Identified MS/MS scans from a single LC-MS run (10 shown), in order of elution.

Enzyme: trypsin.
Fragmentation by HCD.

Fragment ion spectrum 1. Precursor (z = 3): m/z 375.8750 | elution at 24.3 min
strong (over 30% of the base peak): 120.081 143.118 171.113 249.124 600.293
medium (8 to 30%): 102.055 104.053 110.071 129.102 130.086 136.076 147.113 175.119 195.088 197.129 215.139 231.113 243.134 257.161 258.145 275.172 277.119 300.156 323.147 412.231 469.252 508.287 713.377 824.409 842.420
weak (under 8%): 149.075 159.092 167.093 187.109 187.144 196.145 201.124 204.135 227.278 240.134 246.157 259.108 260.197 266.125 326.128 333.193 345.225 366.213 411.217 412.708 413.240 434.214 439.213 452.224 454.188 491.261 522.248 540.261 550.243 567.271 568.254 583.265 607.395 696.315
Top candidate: LGEILFFMR - fairly confident, 90%
Theoretical neutral mass: 1124.6052 Da
Fragment matches: 102.055 [imm. E], 104.053 [imm. M], 120.081 [imm. F], 143.118 [a2], 171.113 [b2], 175.119 [y1], 215.139 [EI-CO internal], 243.134 [EI internal], 300.156 [b3], 413.240 [b4], 469.252 [y7-H2O++], 583.265 [y4-NH3], 600.293 [y4], 713.377 [y5]

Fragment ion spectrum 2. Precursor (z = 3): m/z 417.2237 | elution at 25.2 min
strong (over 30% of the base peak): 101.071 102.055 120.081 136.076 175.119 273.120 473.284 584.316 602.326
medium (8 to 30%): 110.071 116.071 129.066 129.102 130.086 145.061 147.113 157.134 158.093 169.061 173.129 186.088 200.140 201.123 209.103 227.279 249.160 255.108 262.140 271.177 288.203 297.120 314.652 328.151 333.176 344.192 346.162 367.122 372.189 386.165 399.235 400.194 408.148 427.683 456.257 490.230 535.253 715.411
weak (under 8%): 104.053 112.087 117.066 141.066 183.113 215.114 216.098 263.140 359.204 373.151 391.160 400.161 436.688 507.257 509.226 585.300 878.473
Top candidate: GSQVYIEGQLR - confident, 99%
Theoretical neutral mass: 1248.6463 Da
Fragment matches: 101.071 [imm. Q], 102.055 [imm. E], 112.087 [imm. R-NH3], 117.066 [a2], 136.076 [imm. Y], 145.061 [b2], 158.093 [y1-NH3], 175.119 [y1], 186.088 [GQ internal], 216.098 [SQ internal], 255.108 [b3-H2O], 263.140 [VY internal], 271.177 [y2-NH3], 273.120 [b3], 288.203 [y2], 344.192 [a4], 372.189 [b4], 399.235 [y3-NH3], 456.257 [y4-NH3], 473.284 [y4], 507.257 [a5], 535.253 [b5], 584.316 [y5-H2O], 585.300 [y5-NH3], 602.326 [y5], 715.411 [y6], 878.473 [y7]

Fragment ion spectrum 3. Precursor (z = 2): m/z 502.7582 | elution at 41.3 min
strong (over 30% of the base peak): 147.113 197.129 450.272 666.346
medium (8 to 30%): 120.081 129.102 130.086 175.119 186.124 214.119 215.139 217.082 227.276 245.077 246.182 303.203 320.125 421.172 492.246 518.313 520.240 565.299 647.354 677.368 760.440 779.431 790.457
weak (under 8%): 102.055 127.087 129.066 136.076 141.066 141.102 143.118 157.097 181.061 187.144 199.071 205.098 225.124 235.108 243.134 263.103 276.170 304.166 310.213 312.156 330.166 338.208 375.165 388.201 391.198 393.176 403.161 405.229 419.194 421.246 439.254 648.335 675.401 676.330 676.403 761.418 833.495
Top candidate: DELEIVMR - fairly confident, 90%
Theoretical neutral mass: 1003.5008 Da
Fragment matches: 102.055 [imm. E], 175.119 [y1], 217.082 [a2], 245.077 [b2], 330.166 [a3], 388.201 [y3-NH3], 405.229 [y3], 518.313 [y4], 647.354 [y5], 760.440 [y6]

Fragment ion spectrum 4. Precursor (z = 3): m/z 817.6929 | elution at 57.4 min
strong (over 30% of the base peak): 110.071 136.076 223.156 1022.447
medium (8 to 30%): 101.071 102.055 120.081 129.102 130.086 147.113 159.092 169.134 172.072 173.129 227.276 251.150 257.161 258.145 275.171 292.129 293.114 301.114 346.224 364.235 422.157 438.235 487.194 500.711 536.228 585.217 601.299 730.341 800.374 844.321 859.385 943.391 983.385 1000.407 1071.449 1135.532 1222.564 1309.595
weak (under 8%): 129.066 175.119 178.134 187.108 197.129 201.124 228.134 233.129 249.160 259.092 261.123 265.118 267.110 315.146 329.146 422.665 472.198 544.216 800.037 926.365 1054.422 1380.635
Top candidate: NGEWQNDVGAASSIYEEYYQK - fairly confident, 90%
Theoretical neutral mass: 2450.0662 Da
Fragment matches: 101.071 [imm. Q], 102.055 [imm. E], 129.066 [GA internal], 129.102 [y1-H2O], 130.086 [y1-NH3], 136.076 [imm. Y], 147.113 [y1], 159.092 [imm. W], 172.072 [b2], 173.129 [SI-CO internal], 201.124 [SI internal], 228.134 [VGA internal], 257.161 [y2-H2O], 258.145 [y2-NH3], 259.092 [EE internal], 265.118 [YE-CO internal], 275.171 [y2], 292.129 [YQ internal], 293.114 [YE internal], 301.114 [b3], 315.146 [WQ internal], 329.146 [NDV internal], 422.157 [YEE internal], 438.235 [y3], 487.194 [b4], 544.216 [WQND internal], 585.217 [YEEY internal], 601.299 [y4], 730.341 [y5], 844.321 [b7], 859.385 [y6], 926.365 [b8-NH3], 943.391 [b8], 983.385 [b9-NH3], 1000.407 [b9], 1022.447 [y7], 1054.422 [b10-NH3], 1071.449 [b10], 1135.532 [y8], 1222.564 [y9], 1309.595 [y10], 1380.635 [y11]

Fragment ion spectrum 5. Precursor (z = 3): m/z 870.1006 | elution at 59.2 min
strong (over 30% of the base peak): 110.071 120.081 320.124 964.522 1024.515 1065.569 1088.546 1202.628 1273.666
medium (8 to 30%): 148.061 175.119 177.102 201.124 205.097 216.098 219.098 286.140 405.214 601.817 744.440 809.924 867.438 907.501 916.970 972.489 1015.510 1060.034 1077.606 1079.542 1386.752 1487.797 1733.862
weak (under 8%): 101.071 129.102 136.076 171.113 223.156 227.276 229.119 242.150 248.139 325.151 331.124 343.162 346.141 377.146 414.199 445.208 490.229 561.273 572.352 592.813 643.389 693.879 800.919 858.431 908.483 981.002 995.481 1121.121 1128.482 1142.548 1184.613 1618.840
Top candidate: FGDLGASQVDMTLAHTGYTAGQVLR - confident, 99%
Theoretical neutral mass: 2607.2751 Da
Fragment matches: 101.071 [imm. Q], 110.071 [imm. H], 120.081 [imm. F], 136.076 [imm. Y], 171.113 [LG internal], 175.119 [y1], 177.102 [a2], 201.124 [DL-CO internal], 205.097 [b2], 216.098 [SQ internal], 229.119 [DL internal], 242.150 [LGA internal], 286.140 [GDL internal], 320.124 [b3], 343.162 [QVD internal], 346.141 [VDM internal], 490.229 [b5], 561.273 [b6], 572.352 [y5], 592.813 [y11-H2O++], 601.817 [y11++], 643.389 [y6], 693.879 [y13++], 744.440 [y7], 800.919 [y15-H2O++], 809.924 [y15++], 858.431 [y16-H2O++], 867.438 [y16++], 907.501 [y8], 916.970 [y17++], 964.522 [y9], 972.489 [y18-NH3++], 981.002 [y18++], 1015.510 [y19-H2O++], 1024.515 [y19++], 1060.034 [y20++], 1065.569 [y10], 1079.542 [y21-H2O++], 1088.546 [y21++], 1184.613 [y11-H2O], 1202.628 [y11], 1273.666 [y12], 1386.752 [y13], 1487.797 [y14], 1618.840 [y15], 1733.862 [y16]

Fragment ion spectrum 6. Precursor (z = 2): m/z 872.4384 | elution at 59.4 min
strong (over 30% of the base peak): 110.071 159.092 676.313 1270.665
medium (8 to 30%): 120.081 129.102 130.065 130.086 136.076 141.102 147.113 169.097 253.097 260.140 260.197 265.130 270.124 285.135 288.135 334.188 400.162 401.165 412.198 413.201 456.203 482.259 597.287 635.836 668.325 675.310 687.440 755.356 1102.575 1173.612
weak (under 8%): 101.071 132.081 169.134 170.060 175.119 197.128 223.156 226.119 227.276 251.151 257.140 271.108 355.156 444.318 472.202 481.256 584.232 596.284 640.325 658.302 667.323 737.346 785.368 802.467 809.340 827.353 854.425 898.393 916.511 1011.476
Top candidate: WTWPAGENDGSVALLK - confident, 99%
Theoretical neutral mass: 1742.8628 Da
Fragment matches: 129.102 [y1-H2O], 130.086 [y1-NH3], 147.113 [y1], 159.092 [imm. W], 226.119 [PAG internal], 260.140 [a2], 260.197 [y2], 270.124 [b2-H2O], 288.135 [b2], 412.198 [WPAG internal], 444.318 [y4], 456.203 [b3-H2O], 584.232 [PAGEND internal], 635.836 [y13++], 687.440 [y7], 802.467 [y8], 916.511 [y9], 1102.575 [y11], 1173.612 [y12], 1270.665 [y13]

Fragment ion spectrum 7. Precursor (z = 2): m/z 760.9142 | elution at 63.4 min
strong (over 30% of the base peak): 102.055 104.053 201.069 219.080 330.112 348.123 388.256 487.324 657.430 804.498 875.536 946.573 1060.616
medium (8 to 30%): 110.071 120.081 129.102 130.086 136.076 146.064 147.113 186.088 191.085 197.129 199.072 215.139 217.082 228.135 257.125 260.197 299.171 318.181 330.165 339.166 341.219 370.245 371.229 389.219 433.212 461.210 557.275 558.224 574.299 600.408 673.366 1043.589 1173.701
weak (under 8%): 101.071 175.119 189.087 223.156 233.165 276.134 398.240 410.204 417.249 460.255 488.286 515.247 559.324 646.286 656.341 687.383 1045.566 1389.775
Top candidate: MSEINAAFGLVQLK - confident, 99%
Theoretical neutral mass: 1519.8069 Da
Fragment matches: 101.071 [imm. Q], 102.055 [imm. E], 104.053 [imm. M], 120.081 [imm. F], 129.102 [y1-H2O], 130.086 [y1-NH3], 147.113 [y1], 186.088 [NA internal], 189.087 [SE-CO internal], 191.085 [a2], 199.072 [SE-H2O internal], 201.069 [b2-H2O], 217.082 [SE internal], 219.080 [b2], 228.135 [IN internal], 257.125 [NAA internal], 260.197 [y2], 276.134 [AFG internal], 299.171 [INA internal], 318.181 [FGL internal], 330.112 [b3-H2O], 330.165 [SEI internal], 341.219 [LVQ internal], 348.123 [b3], 370.245 [y3-H2O], 371.229 [y3-NH3], 388.256 [y3], 389.219 [AFGL internal], 398.240 [GLVQ internal], 417.249 [FGLV internal], 433.212 [a4], 461.210 [b4], 487.324 [y4], 558.224 [b5-NH3], 600.408 [y5], 646.286 [b6], 657.430 [y6], 804.498 [y7], 875.536 [y8], 946.573 [y9], 1043.589 [y10-NH3], 1060.616 [y10], 1173.701 [y11], 1389.775 [y13]

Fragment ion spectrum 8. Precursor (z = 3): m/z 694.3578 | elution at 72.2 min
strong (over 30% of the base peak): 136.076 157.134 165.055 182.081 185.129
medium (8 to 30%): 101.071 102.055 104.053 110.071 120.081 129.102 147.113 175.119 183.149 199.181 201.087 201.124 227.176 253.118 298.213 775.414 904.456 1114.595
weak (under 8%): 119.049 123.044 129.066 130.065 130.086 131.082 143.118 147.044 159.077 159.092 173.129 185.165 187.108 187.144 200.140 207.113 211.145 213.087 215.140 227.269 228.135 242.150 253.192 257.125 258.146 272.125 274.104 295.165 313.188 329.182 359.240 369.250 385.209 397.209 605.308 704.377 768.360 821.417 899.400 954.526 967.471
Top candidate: SIHTIDATQPLEAVMDAIR - fairly confident, 90%
Theoretical neutral mass: 2080.0623 Da
Fragment matches: 101.071 [imm. Q], 102.055 [imm. E], 104.053 [imm. M], 110.071 [imm. H], 173.129 [a2], 175.119 [y1], 201.124 [b2], 359.240 [y3], 605.308 [y5], 704.377 [y6], 775.414 [y7], 821.417 [b8-H2O], 904.456 [y8], 1114.595 [y10]

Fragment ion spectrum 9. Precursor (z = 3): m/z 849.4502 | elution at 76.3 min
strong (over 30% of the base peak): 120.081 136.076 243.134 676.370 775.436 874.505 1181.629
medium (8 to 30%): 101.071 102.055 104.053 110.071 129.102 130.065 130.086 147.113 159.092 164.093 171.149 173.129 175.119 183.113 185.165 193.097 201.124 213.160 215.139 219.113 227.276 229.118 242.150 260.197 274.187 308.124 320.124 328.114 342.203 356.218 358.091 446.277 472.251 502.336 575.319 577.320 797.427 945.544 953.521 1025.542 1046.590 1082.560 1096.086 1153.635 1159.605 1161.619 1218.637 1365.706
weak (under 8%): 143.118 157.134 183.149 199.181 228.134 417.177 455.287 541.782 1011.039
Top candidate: LDLQNGRIDGVFGDTAVVTEWLK - confident, 99%
Theoretical neutral mass: 2545.3177 Da
Fragment matches: 101.071 [imm. Q], 102.055 [imm. E], 120.081 [imm. F], 129.102 [y1-H2O], 130.086 [y1-NH3], 147.113 [y1], 159.092 [imm. W], 201.124 [a2], 229.118 [b2], 242.150 [LQ internal], 260.197 [y2], 320.124 [FGD internal], 342.203 [b3], 417.177 [TEW internal], 446.277 [y3], 541.782 [b10++], 575.319 [y4], 676.370 [y5], 775.436 [y6], 797.427 [b7], 874.505 [y7], 945.544 [y8], 1025.542 [b9], 1046.590 [y9], 1082.560 [b10], 1153.635 [a11], 1159.605 [y21++], 1161.619 [y10], 1181.629 [b11], 1218.637 [y11], 1365.706 [y12]

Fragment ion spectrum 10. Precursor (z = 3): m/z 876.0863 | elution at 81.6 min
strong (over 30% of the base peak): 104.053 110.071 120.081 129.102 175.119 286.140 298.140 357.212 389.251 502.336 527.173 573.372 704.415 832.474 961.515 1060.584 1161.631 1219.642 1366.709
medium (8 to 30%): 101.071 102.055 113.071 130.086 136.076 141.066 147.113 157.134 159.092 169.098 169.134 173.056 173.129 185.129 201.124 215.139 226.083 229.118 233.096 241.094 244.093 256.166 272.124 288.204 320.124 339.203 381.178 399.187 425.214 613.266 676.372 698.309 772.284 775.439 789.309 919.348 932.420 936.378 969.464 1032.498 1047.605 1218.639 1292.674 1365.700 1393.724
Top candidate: ENEGDMIFPAETMTVEQMALTIR - fairly confident, 90%
Theoretical neutral mass: 2625.2125 Da
Fragment matches: 101.071 [imm. Q], 102.055 [a1], 104.053 [imm. M], 120.081 [imm. F], 157.134 [AL-CO internal], 169.098 [PA internal], 173.056 [GD internal], 173.129 [TV-CO internal], 175.119 [y1], 185.129 [AL internal], 201.124 [TV internal], 215.139 [LT internal], 226.083 [b2-H2O], 229.118 [VE internal], 233.096 [TM internal], 244.093 [b2], 288.204 [y2], 298.140 [PAE internal], 389.251 [y3], 399.187 [PAET internal], 502.336 [y4], 527.173 [b5-H2O], 573.372 [y5], 704.415 [y6], 772.284 [b7-NH3], 789.309 [b7], 832.474 [y7], 919.348 [b8-NH3], 936.378 [b8], 961.515 [y8], 1060.584 [y9], 1161.631 [y10], 1292.674 [y11], 1393.724 [y12]